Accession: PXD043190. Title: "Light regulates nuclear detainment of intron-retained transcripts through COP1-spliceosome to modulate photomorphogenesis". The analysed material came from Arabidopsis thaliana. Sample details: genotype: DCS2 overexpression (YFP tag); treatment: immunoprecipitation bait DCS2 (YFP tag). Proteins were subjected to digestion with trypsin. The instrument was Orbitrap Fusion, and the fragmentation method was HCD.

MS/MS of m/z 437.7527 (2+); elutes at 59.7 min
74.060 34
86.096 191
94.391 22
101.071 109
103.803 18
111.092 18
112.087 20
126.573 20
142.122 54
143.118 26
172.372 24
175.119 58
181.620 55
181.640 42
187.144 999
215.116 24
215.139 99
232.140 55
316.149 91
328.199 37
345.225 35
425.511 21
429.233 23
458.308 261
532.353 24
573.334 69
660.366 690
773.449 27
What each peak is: y1 +R = 175.119; y2 +G = 232.140; y3 +L = 345.225; y4 +L = 458.308; y5 +D = 573.334; y6 +S = 660.366; y7 +I = 773.449; b2 +TI = 215.139; y2-NH3 = 215.116; y3-NH3 = 328.199; a1 = 74.060; a2 = 187.144; int ISD = 316.149; int ISDL = 429.233; immonium L/I = 86.096; immonium R-NH3 = 112.087
What it could be:
#1 TISDLLGR: 0.99
Chemical formula: C37H67N11O13 | Matched intensity: 86% | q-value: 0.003 | Termini: one end was not made by the enzyme | Stretches of unproven order: none